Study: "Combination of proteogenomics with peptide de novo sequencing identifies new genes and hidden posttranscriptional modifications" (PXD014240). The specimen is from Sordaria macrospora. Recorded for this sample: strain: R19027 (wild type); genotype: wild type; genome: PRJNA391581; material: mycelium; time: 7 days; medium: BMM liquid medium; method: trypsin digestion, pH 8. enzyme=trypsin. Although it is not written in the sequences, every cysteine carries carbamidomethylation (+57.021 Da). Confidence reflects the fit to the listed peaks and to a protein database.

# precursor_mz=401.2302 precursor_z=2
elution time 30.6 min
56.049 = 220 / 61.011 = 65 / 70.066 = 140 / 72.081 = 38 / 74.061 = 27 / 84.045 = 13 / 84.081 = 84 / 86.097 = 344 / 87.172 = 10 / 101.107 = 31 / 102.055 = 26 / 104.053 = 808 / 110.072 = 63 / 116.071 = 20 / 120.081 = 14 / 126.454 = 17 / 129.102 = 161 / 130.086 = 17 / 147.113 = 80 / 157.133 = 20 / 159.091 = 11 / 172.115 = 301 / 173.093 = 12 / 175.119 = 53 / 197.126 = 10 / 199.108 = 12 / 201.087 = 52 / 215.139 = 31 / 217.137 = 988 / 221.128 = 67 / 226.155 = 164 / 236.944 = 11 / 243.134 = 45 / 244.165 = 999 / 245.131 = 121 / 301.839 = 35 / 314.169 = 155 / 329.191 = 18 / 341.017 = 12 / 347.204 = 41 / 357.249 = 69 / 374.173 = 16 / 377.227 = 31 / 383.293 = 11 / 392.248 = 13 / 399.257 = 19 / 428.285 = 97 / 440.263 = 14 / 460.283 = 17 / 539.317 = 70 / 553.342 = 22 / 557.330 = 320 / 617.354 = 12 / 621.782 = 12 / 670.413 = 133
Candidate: MLEALPK
Reliability: very high, 99%
Modified residues: none; Molecular formula: C36H64N8O10S; Intensity explained: 80%; Bonds covered: 6 of 6; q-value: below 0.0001
Labelled peaks:
immonium P 70.066
immonium E-H2O 84.045
immonium K-NH3 84.081
immonium L/I 86.097
immonium K 101.107
immonium E 102.055
immonium M 104.053
y1-H2O 129.102
y1-NH3 130.086
y1 147.113
int. EA-CO 173.093
int. EA 201.087
int. LE-CO 215.139
a2 217.137
y2-H2O 226.155
int. LE 243.134
y2 244.165
b2 245.131
int. LEA 314.169
y3 357.249
b3 374.173
y4 428.285
y5-H2O 539.317
y5 557.330
y6 670.413